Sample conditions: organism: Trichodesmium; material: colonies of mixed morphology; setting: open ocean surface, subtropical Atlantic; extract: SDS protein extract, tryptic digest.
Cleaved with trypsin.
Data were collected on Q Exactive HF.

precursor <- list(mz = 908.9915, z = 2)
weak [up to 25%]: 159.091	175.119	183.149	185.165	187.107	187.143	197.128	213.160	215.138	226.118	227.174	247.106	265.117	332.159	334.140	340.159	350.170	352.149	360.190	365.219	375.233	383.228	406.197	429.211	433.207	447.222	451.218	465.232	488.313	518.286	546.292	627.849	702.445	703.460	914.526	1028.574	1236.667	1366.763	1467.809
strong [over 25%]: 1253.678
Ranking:
1. VSYTLPQNPDTIITVR [99%]
Modifications: none; Calculated mass: 1815.9731 Da; Precursor error: -2.5 ppm; Cleavages seen: 10 of 15
Peaks accounted for:
* 175.119 = y1
* 187.107 = b2
* 187.143 = int(TL-CO)
* 197.128 = int(TL-H2O)
* 215.138 = int(TL)
* 226.118 = int(PQ)
* 227.174 = int(II)
* 247.106 = int(YT-H2O)
* 265.117 = int(YT)
* 332.159 = b3-H2O
* 334.140 = int(SYT-H2O)
* 340.159 = int(PQN)
* 350.170 = b3
* 352.149 = int(SYT)
* 375.233 = y3
* 433.207 = b4-H2O
* 451.218 = b4
* 465.232 = int(SYTL)
* 488.313 = y4
* 546.292 = b5-H2O
* 702.445 = y6
* 914.526 = y8
* 1028.574 = y9
* 1236.667 = y11-NH3
* 1253.678 = y11
* 1366.763 = y12
* 1467.809 = y13